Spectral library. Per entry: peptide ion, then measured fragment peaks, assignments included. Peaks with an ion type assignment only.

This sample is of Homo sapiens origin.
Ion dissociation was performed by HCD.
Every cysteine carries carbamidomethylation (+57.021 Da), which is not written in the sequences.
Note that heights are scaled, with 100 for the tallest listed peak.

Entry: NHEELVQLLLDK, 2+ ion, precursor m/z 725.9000
110.072 7 Imm-H
129.103 11 y1-H2O
130.087 8 y1-NH3
147.114 26 y1
224.116 8 a2
228.136 6 VQ internal
235.083 73 b2-NH3
252.110 100 b2
262.141 47 y2
364.124 8 b3-NH3
375.225 36 y3
381.154 36 b3
425.709 7 b7++
488.312 14 y4
510.201 13 b4
601.397 12 y5
623.280 26 b5
668.881 40 y11++
717.384 75 precursor-NH3++
722.350 29 b6
729.454 27 y6
850.408 24 b7
941.601 11 y8
963.491 13 b8
1070.655 39 y9
1199.687 72 y10
Confidence: 99%

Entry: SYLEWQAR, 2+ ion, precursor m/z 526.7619
136.076 23 Imm-Y
159.092 13 Imm-W
175.120 30 y1
215.139 13 LE-CO internal
223.108 100 a2
243.135 11 LE internal
246.156 15 y2
251.103 36 b2
374.215 17 y3
560.295 48 y4
689.340 50 y5
802.420 52 y6
Confidence: 99%

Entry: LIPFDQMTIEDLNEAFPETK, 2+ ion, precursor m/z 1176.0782
120.081 6 Imm-F
129.103 7 y1-H2O
199.181 13 a2
217.134 19 PF-CO internal
227.175 6 b2
244.093 5 DQ internal
245.129 12 PF internal
248.161 21 y2
328.151 6 PET internal
360.155 32 PFD internal
474.256 100 y4
488.214 26 PFDQ internal
619.254 19 PFDQM internal
621.324 22 y5
692.363 13 y6
720.302 9 PFDQMT internal
935.445 9 y8
1048.532 10 y9
1054.488 9 y18-NH3++
1062.993 22 y18++
1163.557 15 y10
1292.599 30 y11
1405.684 14 y12
1506.735 22 y13
1637.774 8 y14
Confidence: 99%